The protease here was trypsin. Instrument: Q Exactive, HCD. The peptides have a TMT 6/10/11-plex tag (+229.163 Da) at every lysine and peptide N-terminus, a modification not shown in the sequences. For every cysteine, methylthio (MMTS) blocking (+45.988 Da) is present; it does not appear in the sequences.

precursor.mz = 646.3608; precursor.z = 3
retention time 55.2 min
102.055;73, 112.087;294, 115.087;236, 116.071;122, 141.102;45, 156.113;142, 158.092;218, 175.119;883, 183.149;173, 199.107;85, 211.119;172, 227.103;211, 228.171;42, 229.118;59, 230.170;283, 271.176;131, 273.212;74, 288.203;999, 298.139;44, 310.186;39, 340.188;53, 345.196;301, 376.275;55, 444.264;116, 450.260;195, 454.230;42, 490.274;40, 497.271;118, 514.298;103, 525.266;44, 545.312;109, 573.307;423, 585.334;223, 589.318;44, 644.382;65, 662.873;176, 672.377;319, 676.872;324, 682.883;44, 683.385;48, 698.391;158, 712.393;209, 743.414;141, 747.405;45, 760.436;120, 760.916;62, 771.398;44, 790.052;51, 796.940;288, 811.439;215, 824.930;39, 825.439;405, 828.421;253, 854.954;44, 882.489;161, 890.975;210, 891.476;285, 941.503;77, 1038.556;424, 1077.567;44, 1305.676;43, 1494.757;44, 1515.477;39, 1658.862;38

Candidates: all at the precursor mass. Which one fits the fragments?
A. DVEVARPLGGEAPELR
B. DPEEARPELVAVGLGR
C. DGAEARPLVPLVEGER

Answer: A
Series b and y, matched ions: 21 for A, 3 for B and 3 for C.

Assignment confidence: 0.99
Marked peaks: y2 (288.203), y1 (175.119), y10 (1038.556), b3 (573.307), b14^2 (825.439), b11^2 (676.872), b4 (672.377), b1 (345.196), immonium R-17 (112.087), y15^2 (796.940), cleaved tag (230.170), y8 (828.421), y5 (585.334), y1-17 (158.092), internal-PE (227.103), b12^2 (712.393), b6^2 (450.260), b6-17 (882.489), b5 (743.414), y2-17 (271.176), y4-17 (497.271), b2 (444.264), a3 (545.312), y4 (514.298), internal-PE-28 (199.107), y9 (941.503), immonium E (102.055), a4 (644.382), b13^2 (760.916), internal-VE (229.118), internal-PEL (340.188), y13^2 iso1 (683.385), y14^2 (747.405), internal-EAP (298.139), y13^2 (682.883), internal-PLGGEA (525.266), y11-17^2 (589.318), y7 (771.398), internal-PLGGE (454.230), b7-17^2 (490.274)